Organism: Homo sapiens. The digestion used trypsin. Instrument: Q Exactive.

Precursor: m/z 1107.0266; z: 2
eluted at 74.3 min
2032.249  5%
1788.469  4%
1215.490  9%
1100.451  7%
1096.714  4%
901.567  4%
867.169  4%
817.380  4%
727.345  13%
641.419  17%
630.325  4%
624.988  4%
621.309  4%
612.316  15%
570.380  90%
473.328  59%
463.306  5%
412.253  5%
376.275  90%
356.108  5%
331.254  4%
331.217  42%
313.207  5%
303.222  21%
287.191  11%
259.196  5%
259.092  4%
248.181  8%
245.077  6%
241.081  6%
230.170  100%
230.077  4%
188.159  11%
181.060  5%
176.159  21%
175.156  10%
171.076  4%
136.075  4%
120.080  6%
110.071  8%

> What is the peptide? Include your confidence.
(tmt)-TPS(ph)DDEEDNLFAPPK(tmt)
How sure: 95%

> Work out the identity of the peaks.
120.080 [imm. F], 230.077 [int DN], 230.170 [tag ion], 241.081 [int EE-H2O], 245.077 [int DE], 259.092 [int EE], 303.222 [a_1], 331.217 [b_1], 376.275 [y_1], 473.328 [y_2], 570.380 [y_3], 612.316 [b_4-H3PO4], 641.419 [y_4], 727.345 [b_5-H3PO4], 901.567 [y_6], 1100.451 [b_8-H3PO4]

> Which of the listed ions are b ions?
b1.